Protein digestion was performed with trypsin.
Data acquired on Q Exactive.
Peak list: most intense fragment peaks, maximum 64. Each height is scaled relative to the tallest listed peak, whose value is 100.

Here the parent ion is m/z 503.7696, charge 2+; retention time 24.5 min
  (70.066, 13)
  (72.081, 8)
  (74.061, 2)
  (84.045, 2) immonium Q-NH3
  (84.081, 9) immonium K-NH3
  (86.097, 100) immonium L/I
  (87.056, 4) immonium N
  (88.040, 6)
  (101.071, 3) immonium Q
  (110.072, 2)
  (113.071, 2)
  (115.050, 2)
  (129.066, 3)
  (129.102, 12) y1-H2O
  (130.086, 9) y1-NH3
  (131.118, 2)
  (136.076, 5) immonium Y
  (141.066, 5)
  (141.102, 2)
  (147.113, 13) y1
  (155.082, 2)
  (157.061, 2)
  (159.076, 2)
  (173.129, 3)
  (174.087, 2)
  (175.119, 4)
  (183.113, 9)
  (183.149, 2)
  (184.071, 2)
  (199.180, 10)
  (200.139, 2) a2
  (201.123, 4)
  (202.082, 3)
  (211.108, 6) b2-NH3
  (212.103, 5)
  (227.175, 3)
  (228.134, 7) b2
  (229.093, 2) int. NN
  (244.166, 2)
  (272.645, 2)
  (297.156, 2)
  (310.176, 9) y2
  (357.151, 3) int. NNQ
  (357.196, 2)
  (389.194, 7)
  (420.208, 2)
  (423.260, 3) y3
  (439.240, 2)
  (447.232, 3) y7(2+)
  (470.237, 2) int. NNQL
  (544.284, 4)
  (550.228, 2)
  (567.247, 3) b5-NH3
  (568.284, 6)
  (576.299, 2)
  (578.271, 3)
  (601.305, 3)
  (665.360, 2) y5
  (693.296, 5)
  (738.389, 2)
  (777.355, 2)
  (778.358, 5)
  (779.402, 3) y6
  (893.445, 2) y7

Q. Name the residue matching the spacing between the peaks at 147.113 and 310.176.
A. The step is 163.063; tyrosine (Y) has residue mass 163.063 and matches it.

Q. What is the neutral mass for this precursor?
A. 1005.525 Da, found by subtracting 1.00728 from the m/z and multiplying the difference by 2.

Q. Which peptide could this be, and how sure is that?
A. LNNNQLYK (99%)